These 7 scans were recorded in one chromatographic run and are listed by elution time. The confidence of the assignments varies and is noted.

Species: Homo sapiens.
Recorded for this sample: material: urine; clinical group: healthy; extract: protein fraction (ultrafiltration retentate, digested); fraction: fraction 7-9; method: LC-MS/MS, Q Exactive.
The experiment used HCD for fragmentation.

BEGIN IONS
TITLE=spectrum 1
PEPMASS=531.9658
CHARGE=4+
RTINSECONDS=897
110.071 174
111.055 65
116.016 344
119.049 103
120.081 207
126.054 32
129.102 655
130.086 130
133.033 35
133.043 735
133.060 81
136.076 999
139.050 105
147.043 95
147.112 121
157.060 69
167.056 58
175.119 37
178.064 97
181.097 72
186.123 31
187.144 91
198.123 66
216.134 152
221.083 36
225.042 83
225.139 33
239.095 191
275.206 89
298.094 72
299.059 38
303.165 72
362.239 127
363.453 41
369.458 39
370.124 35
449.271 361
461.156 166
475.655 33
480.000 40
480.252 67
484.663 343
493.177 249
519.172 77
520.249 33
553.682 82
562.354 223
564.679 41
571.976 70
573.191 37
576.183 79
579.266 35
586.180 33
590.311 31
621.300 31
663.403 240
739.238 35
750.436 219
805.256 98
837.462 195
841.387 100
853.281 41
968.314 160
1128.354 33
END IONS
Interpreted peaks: 147.11: y1 | 275.21: y2 | 362.24: y3 | 449.27: y4 | 225.14: y4^2 | 562.35: y5 | 663.40: y6 | 750.44: y7 | 837.46: y8 | 579.27: y10^2 | 461.16: b3 | 739.24: b5 | 370.12: b5^2 | 853.28: b7 | 968.31: b8 | 484.66: b8^2 | 1128.35: b9 | 564.68: b9^2 | 129.10: y1-18 | 130.09: y1-17 | 216.13: y4-18^2 | 475.66: b8-18^2 | 298.09: int(C[Carbamidomethyl]H) | 303.17: int(SSK) | 576.18: int(C[Carbamidomethyl]HYD) | 110.07: immonium H | 133.04: immonium C(cam) | 136.08: immonium Y
Likeliest peptide: YC[Carbamidomethyl]HYDGGDC[Carbamidomethyl]C[Carbamidomethyl]SSTLSSKK
How sure: 0.99
Theoretical neutral mass: 2123.8347 Da | Mass error: -0.3 ppm | Intensity explained: 65% | Taxon: Homo sapiens

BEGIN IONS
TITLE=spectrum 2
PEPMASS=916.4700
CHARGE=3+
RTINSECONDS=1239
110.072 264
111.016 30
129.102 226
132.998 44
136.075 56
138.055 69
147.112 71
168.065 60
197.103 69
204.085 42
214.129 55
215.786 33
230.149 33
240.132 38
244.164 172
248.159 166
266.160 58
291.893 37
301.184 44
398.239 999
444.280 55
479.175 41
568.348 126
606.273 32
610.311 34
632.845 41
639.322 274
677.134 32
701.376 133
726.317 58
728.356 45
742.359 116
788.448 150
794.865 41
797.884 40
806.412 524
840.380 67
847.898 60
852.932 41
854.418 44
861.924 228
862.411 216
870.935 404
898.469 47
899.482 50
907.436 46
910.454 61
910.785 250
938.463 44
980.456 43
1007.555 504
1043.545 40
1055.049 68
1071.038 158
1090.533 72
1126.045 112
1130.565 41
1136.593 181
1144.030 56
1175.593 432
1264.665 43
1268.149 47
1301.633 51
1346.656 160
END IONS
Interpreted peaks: 147.11: y1 | 244.16: y2 | 301.18: y3 | 398.24: y4 | 568.35: y6 | 1007.56: y11 | 1136.59: y12 | 1264.67: y13 | 632.85: y13^2 | 701.38: y14^2 | 852.93: y17^2 | 1055.05: y21^2 | 214.13: b2 | 639.32: b6 | 1043.55: b10 | 1346.66: b13 | 742.36: b14^2 | 806.41: b15^2 | 870.94: b16^2 | 1090.53: b21^2 | 1126.05: b22^2 | 1175.59: b23^2 | 129.10: y1-18 | 197.10: b2-17 | 861.92: b16-18^2 | 862.41: b16-17^2 | 910.45: prec-18^3 | 910.79: prec-17^3 | 266.16: int(HK) | 110.07: immonium H
Likeliest peptide: GRPEAQPPPLSSEHKEPVAGDAVPGPK
How sure: 0.90
Theoretical neutral mass: 2746.4038 Da | Mass error: -5.7 ppm | Intensity explained: 76% | Taxon: Homo sapiens

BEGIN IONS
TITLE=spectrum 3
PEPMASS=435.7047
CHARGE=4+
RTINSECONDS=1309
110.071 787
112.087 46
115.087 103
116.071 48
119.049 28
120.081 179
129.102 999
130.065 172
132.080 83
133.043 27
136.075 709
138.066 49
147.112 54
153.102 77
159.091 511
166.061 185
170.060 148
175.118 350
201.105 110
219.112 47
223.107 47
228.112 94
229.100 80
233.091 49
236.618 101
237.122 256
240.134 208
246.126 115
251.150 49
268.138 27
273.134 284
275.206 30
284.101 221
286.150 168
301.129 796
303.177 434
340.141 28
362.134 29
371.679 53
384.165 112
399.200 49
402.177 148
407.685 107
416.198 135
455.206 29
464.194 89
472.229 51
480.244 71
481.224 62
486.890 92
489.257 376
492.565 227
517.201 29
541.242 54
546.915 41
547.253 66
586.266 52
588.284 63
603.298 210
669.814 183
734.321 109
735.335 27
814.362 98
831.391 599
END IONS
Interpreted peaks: 175.12: y1 | 303.18: y2 | 489.26: y3 | 603.30: y4 | 831.39: y6 | 416.20: y6^2 | 480.24: y7^2 | 588.28: y9^2 | 669.81: y10^2 | 492.57: y11^3 | 546.92: y12^3 | 402.18: b3 | 455.21: b7^2 | 286.15: y2-17 | 472.23: y3-17 | 236.62: y3-17^2 | 586.27: y4-17 | 814.36: y6-17 | 407.69: y6-17^2 | 384.17: b3-18 | 237.12: a2 | 201.11: int(PM-28) | 229.10: int(PM) | 273.13: int(YH-28) | 301.13: int(YH) | 464.19: int(YHY) | 517.20: int(HYSE) | 110.07: immonium H | 112.09: immonium R-17 | 136.08: immonium Y | 159.09: immonium W | 547.25: y12^3 iso1
Likeliest peptide: TYHYSEKPMNWQR
How sure: 0.99
Theoretical neutral mass: 1738.7886 Da | Mass error: +0.6 ppm | Intensity explained: 67% | Taxon: Homo sapiens

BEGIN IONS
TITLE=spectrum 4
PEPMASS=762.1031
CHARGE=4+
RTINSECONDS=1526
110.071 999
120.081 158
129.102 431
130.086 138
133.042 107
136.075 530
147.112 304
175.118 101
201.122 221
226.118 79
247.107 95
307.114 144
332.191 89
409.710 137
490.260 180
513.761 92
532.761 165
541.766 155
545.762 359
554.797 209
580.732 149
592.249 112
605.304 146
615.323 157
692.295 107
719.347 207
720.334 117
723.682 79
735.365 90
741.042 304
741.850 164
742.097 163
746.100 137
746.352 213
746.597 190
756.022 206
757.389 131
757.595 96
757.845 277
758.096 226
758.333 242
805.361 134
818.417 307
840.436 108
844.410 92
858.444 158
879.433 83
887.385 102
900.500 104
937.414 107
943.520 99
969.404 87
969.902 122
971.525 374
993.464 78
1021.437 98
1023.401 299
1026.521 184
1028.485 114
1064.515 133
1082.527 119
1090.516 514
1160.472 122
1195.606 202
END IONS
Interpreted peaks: 147.11: y1 | 332.19: y3 | 490.26: y5 | 1023.40: y10 | 580.73: y11^2 | 969.40: y19^2 | 615.32: b5 | 757.39: b7 | 858.44: b8 | 971.53: b9 | 554.80: b10^2 | 879.43: b17^2 | 129.10: y1-18 | 130.09: y1-17 | 120.08: b2-17^2 | 840.44: b8-18 | 746.10: prec-64^4 | 757.60: prec-18^4 | 757.85: prec-17^4 | 110.07: immonium H | 746.35: prec-64^4 iso1 | 746.60: prec-64^4 iso2 | 758.10: prec-17^4 iso1 | 969.90: y19^2 iso1
Likeliest peptide: RVPFDAATLHTSTAM[Oxidation]AAQHGMDDDGTGQK
How sure: 0.90
Theoretical neutral mass: 3044.3716 Da | Mass error: +3.8 ppm | Intensity explained: 44% | Taxon: Homo sapiens

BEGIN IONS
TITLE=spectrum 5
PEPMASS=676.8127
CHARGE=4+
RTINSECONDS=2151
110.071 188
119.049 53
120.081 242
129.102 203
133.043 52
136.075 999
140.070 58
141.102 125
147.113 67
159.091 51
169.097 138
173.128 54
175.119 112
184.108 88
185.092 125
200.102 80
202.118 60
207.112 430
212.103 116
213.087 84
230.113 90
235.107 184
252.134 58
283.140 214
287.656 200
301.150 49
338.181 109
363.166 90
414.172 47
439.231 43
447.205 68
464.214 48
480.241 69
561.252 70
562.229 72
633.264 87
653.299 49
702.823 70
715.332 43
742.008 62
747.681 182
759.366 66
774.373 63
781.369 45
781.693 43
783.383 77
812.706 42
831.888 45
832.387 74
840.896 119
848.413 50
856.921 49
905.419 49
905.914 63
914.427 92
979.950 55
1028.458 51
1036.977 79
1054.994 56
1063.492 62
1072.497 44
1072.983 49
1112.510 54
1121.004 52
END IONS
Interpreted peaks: 287.66: y4^2 | 480.24: y7^2 | 702.82: y11^2 | 759.37: y12^2 | 840.90: y13^2 | 914.43: y14^2 | 979.95: y15^2 | 1036.98: y16^2 | 1072.50: y17^2 | 715.33: y17^3 | 747.68: y18^3 | 781.37: y19^3 | 235.11: b2 | 363.17: b3 | 464.21: b4 | 831.89: y13-18^2 | 832.39: y13-17^2 | 905.42: y14-18^2 | 905.91: y14-17^2 | 1028.46: y16-17^2 | 1063.49: y17-18^2 | 1112.51: y18-17^2 | 207.11: a2 | 141.10: int(PA-28) | 169.10: int(PA) | 200.10: int(AQ) | 202.12: int(QT-28) | 212.10: int(QT-18) | 230.11: int(QT) | 283.14: int(PAN) | 301.15: int(AQT) | 561.25: int(PANMF) | 120.08: immonium F | 133.04: immonium C(cam) | 136.08: immonium Y
Likeliest peptide: YAQTPANMFYIVAC[Carbamidomethyl]DNRDQRRD
How sure: 0.99
Theoretical neutral mass: 2703.2282 Da | Mass error: -2.4 ppm | Intensity explained: 67% | Taxon: Homo sapiens

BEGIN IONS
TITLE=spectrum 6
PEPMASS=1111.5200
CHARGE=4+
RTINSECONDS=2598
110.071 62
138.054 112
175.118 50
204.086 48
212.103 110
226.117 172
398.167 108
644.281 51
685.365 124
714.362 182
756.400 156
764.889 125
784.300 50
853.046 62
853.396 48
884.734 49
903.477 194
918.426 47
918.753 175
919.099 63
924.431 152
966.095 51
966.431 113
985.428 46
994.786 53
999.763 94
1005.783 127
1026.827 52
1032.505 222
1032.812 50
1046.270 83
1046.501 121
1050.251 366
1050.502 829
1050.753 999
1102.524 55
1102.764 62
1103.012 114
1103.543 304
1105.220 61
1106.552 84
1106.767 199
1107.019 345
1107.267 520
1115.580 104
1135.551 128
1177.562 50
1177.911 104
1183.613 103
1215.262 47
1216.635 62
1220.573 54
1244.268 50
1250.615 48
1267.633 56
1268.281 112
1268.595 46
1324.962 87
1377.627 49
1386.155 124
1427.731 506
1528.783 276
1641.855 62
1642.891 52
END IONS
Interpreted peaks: 175.12: y1 | 685.37: y5 | 756.40: y6 | 903.48: y7 | 1032.51: y8 | 1103.54: y9 | 1216.64: y10 | 1427.73: y12 | 714.36: y12^2 | 1528.78: y13 | 764.89: y13^2 | 1641.86: y14 | 1115.58: y19^2 | 1177.91: y30^3 | 1220.57: y31^3 | 1244.27: y32^3 | 1050.50: y37^4 | 784.30: b8 | 1107.02: prec-18^4 | 1107.27: prec-17^4 | 398.17: int(DPQG) | 110.07: immonium H | 1050.75: y37^4 iso1
Likeliest peptide: EDPQGDAAQKTDTSHHDQDHPTFN[Deamidated]KITPNLAEFAFSLYR
How sure: 0.30
Next best: EDPQGDAAQKTDTSHHDQDHPTFNKITPNLAEFAFSLYR picked at isotope +1 (0.20); EDPQGDAAQ[Deamidated]KTDTSHHDQDHPTFNKITPNLAEFAFSLYR (0.15); EDPQGDAAQKTDTSHHDQ[Deamidated]DHPTFNKITPNLAEFAFSLYR (0.15)
Taxon: Homo sapiens

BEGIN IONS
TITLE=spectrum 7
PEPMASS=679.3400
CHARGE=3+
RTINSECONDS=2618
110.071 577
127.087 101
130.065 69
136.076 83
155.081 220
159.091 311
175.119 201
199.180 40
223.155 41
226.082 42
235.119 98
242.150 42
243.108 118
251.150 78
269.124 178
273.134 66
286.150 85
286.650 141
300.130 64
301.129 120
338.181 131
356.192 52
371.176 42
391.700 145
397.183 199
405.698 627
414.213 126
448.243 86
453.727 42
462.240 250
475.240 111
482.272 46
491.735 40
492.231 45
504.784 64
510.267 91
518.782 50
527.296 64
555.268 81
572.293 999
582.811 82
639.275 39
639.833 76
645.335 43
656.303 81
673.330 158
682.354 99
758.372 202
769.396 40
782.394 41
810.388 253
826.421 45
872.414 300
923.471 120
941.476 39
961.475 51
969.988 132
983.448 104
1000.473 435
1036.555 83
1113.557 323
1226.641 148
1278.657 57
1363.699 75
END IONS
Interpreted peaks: 175.12: y1 | 338.18: y2 | 475.24: y3 | 572.29: y4 | 286.65: y4^2 | 758.37: y5 | 872.41: y6 | 1000.47: y7 | 1113.56: y8 | 1226.64: y9 | 1363.70: y10 | 682.35: y10^2 | 941.48: y14^2 | 969.99: y15^2 | 155.08: b2 | 269.12: b3 | 397.18: b4 | 510.27: b5 | 673.33: b6 | 810.39: b7 | 405.70: b7^2 | 923.47: b8 | 462.24: b8^2 | 1036.56: b9 | 518.78: b9^2 | 582.81: b10^2 | 1278.66: b11 | 639.83: b11^2 | 555.27: y4-17 | 371.18: y5-17^2 | 983.45: y7-17 | 492.23: y7-17^2 | 961.48: y15-17^2 | 656.30: b6-17 | 453.73: b8-17^2 | 127.09: a2 | 482.27: a5 | 645.34: a6 | 782.39: a7 | 223.16: int(HL-28) | 235.12: int(PH) | 242.15: int(QL) | 243.11: int(NQ) | 251.15: int(HL) | 273.13: int(YH-28) | 300.13: int(GNQ) | 301.13: int(YH) | 356.19: int(NQL) | 414.21: int(LYH) | 527.30: int(LYHL) | 110.07: immonium H | 136.08: immonium Y | 159.09: immonium W
Likeliest peptide: PGNQLYHLIQNWPHYR
How sure: 0.90
Theoretical neutral mass: 2035.0177 Da | Mass error: -9.6 ppm | Intensity explained: 92% | Taxon: Homo sapiens